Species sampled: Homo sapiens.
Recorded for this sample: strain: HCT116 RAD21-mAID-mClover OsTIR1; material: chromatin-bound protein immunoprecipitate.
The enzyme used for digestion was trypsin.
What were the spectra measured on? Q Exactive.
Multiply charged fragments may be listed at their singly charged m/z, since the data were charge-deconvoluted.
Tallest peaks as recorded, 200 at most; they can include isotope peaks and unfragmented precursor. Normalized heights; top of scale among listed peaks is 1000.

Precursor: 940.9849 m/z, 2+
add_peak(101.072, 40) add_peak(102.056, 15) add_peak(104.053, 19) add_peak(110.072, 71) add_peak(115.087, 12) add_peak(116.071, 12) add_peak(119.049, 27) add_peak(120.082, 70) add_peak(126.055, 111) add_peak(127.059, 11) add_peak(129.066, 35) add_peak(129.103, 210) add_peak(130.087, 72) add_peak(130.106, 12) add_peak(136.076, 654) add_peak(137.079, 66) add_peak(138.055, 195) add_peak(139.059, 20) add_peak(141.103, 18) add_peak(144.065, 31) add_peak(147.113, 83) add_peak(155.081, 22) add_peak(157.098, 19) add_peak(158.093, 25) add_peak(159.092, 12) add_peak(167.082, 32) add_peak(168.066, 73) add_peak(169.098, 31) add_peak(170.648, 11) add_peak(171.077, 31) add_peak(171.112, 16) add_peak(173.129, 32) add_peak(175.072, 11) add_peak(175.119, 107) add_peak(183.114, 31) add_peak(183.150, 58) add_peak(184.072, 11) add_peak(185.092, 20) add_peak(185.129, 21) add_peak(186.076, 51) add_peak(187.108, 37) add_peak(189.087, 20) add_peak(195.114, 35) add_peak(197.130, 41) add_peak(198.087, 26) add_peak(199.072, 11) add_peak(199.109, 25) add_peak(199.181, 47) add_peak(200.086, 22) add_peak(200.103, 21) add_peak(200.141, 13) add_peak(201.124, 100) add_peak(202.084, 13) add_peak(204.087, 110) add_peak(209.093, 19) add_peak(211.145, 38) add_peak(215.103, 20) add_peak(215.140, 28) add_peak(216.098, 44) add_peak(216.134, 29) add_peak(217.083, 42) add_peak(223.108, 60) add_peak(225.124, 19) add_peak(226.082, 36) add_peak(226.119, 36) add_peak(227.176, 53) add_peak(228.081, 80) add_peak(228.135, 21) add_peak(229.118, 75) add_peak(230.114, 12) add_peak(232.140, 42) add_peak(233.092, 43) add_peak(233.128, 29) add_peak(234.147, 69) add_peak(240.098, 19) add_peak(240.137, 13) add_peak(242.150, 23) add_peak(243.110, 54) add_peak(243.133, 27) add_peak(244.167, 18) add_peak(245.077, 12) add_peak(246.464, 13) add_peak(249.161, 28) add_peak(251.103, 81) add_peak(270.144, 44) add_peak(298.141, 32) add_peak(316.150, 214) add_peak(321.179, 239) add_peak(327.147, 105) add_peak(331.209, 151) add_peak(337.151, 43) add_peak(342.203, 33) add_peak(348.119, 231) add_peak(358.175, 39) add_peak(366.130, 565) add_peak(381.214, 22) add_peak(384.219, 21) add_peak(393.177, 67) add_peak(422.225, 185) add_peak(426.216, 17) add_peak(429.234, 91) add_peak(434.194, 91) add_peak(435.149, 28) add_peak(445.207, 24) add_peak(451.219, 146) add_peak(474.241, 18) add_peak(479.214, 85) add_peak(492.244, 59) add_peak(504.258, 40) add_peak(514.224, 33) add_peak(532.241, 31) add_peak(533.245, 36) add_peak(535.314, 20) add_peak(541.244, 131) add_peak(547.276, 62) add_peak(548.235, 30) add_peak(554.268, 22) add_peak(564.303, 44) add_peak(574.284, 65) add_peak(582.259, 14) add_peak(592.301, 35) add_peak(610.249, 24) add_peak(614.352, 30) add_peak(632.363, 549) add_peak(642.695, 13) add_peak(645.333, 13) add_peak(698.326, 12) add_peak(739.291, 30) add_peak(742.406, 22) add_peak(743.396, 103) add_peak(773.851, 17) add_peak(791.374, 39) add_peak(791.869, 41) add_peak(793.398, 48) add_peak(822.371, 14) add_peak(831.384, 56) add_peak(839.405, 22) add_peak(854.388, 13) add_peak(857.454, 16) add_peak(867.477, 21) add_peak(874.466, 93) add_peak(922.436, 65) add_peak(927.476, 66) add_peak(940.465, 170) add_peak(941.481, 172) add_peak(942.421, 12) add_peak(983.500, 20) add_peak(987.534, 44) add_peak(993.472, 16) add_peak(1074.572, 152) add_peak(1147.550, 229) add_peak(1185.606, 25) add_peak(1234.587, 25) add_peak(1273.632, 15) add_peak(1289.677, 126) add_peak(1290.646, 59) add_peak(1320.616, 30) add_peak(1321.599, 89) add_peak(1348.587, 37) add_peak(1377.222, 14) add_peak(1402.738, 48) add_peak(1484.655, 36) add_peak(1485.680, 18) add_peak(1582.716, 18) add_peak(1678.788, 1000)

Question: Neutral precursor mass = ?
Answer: 1879.955 Da, calculated as (m/z − 1.00728) × 2.

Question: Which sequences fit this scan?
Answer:
- YSDLLSQSLNQPLTSSK [99%]

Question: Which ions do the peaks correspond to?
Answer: imm(Q) 101.072, y_1-H2O 129.103, y_1-NH3 130.087, y_1-H2O iso1 130.106, imm(Y) 136.076, imm(Y) iso1 137.079, y_1 147.113, y_2-H2O 216.134, a_2 223.108, b_2-H2O 233.092, y_2 234.147, b_2 251.103, SDL-H2O internal 298.141, SDL internal 316.150, y_3 321.179, DLL internal 342.203, b_3-H2O 348.119, b_3 366.130, y_4 422.225, SDLL internal 429.234, a_4 451.219, b_4 479.214, y_5 535.314, a_5 564.303, b_5-H2O 574.284, b_5 592.301, y_6-H2O 614.352, y_6 632.363, y_12^2+ 645.333, y_7-H2O 742.406, y_7-NH3 743.396, y_8-NH3 857.454, y_8 874.466, y_9 987.534, y_10 1074.572, y_11-NH3 1185.606, y_12 1289.677, y_13 1402.738

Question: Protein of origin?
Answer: Helicase SRCAP (SRCAP, Q6ZRS2), residues 243 to 259.

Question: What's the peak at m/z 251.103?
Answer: That peak, m/z 251.103, is b_2: the first 2 residues (YS), charge 1+.

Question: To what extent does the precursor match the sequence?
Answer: The theoretical value, m/z 940.9836, yields a relative error of +1.3 ppm.